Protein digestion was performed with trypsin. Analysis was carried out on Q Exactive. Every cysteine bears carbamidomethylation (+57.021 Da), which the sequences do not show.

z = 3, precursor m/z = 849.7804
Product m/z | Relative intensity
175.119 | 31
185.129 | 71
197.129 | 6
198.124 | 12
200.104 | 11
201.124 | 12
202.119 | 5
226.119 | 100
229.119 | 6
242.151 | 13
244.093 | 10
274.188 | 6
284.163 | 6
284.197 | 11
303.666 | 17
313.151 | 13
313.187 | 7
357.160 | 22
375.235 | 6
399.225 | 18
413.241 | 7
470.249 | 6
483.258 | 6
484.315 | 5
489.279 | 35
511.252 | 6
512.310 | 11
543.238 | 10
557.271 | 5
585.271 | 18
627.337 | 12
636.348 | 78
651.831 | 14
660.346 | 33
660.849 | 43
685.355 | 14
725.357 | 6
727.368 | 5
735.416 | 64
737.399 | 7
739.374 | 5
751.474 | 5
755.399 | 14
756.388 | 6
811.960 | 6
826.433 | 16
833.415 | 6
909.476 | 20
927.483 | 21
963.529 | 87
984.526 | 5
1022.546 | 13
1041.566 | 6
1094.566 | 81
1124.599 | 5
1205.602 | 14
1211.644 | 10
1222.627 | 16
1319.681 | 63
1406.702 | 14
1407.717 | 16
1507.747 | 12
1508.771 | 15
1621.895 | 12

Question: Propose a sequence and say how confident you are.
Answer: ALVDLDQATLTSPQMLDVFNTVR
Posterior probability: 99%

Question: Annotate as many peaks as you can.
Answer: 175.119 = y1+, 274.188 = y2+, 375.235 = y3+, 489.279 = y4+, 636.348 = y5+, 735.416 = y6+, 963.529 = y8+, 1094.566 = y9+, 1222.627 = y10+, 1319.681 = y11+, 660.346 = y11++, 1406.702 = y12+, 1507.747 = y13+, 185.129 = b2+, 284.197 = b3+, 399.225 = b4+, 512.310 = b5+, 627.337 = b6+, 755.399 = b7+, 826.433 = b8+, 927.483 = b9+, 833.415 = y7-NH3+, 1205.602 = y10-NH3+, 651.831 = y11-NH3++, 909.476 = b9-H2O+, 1022.546 = b10-H2O+, 484.315 = a5+, 198.124 = internal-PQ-CO, 200.104 = internal-QA, 201.124 = internal-TV, 226.119 = internal-PQ, 229.119 = internal-DL, 244.093 = internal-DQ, 313.151 = internal-SPQ, 357.160 = internal-PQM, 585.271 = internal-PQMLD, 660.849 = y11++ isotope, 1407.717 = y12+ isotope

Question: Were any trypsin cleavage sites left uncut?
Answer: No missed cleavages.

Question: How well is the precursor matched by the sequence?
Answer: The error is +5.6 ppm relative to the theoretical m/z of 849.7756.